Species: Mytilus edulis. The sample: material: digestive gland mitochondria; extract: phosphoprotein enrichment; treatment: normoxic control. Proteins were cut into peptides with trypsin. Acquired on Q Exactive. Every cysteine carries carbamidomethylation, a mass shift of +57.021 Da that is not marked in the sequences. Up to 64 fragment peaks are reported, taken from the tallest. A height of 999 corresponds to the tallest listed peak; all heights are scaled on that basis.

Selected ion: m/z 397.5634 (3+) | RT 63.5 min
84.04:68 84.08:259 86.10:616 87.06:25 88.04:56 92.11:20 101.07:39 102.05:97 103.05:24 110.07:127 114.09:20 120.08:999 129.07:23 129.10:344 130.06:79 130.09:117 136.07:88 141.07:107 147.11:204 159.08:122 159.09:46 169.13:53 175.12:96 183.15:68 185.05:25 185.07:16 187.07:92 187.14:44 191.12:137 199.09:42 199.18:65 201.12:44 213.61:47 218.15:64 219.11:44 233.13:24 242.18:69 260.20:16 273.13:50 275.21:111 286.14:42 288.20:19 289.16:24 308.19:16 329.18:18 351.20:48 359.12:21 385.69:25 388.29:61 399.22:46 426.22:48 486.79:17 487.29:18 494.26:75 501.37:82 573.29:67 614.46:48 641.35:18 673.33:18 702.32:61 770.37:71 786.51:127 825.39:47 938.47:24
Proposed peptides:
#1 FAGEGDILLKK	0.99
PTMs: none
Molecular formula: C55H91N13O16
Cleavages seen: 7 of 10
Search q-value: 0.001
Taxon: Mytilus edulis
Order not shown by the fragments: F1-A2, G3-E4, G5-D6
Ions assigned:
84.04	Imm-E-H2O
84.08	Imm-K-NH3
86.10	Imm-L/I
88.04	Imm-D
101.07	int(AG-CO)
102.05	Imm-E
120.08	Imm-F
129.07	int(AG)
129.10	y1-H2O
130.09	y1-NH3
147.11	y1
159.08	int(GE-CO)
187.07	int(GE)
191.12	a2
219.11	b2
242.18	int(LK)
275.21	y2
286.14	int(GDI)
359.12	int(GEGD)
388.29	y3
399.22	int(GDIL)
486.79	y9++
487.29	y9++ isotope
501.37	y4
614.46	y5
786.51	y7